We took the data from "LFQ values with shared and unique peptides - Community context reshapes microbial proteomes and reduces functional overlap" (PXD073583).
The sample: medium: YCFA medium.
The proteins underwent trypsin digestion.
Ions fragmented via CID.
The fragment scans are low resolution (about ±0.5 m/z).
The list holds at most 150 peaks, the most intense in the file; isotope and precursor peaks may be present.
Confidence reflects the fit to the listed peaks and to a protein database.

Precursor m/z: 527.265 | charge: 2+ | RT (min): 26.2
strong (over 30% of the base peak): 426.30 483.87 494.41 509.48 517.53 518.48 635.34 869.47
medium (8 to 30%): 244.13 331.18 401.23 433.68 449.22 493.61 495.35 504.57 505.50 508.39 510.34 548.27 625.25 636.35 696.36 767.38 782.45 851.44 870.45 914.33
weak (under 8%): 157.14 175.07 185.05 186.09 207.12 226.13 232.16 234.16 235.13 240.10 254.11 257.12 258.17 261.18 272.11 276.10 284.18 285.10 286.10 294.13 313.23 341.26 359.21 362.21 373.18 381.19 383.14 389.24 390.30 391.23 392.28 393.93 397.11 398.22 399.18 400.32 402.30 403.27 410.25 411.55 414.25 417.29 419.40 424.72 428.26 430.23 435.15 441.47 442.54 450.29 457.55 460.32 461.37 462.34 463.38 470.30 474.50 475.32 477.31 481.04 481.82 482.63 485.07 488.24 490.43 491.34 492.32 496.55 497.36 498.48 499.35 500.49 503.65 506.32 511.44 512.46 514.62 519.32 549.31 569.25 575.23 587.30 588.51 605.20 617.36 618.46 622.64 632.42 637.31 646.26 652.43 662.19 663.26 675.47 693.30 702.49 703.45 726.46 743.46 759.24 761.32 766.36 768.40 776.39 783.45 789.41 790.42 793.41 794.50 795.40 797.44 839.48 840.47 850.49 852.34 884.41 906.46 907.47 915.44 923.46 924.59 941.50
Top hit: SPSFSVSQSK, 98%
Chemical formula: C45H72N12O17 | Backbone bonds with an ion: 9 of 9 | From protein: DNA primase (dnaG, A0A1M5YJT9) | Residues: 45-54 | Species: Butyrivibrio fibrisolvens | Observed mass: 1052.515 Da | Stretches of unproven order: none
Annotated peaks: y2 (234.16) | y3 (362.21) | y4 (449.22) | y5 (548.27) | y6 (635.34) | y7 (782.45) | y8 (869.47) | y9²⁺ (483.87) | b2 (185.05) | b3 (272.11) | b6 (605.20) | b9 (907.47) | y6-H2O (617.36) | y8-H2O (851.44) | y8-H2O²⁺ (426.30) | b3-H2O (254.11) | b4-H2O (401.23) | b5-H2O (488.24) | b6-H2O (587.30) | a2 (157.14) | a3 (244.13) | a4 (391.23) | p-H2O²⁺ (518.48) | b4-H2O 13C (402.30) | y4 13C (450.29) | y5 13C (549.31) | y6 13C (636.35) | y7 13C (783.45) | y8 13C (870.45)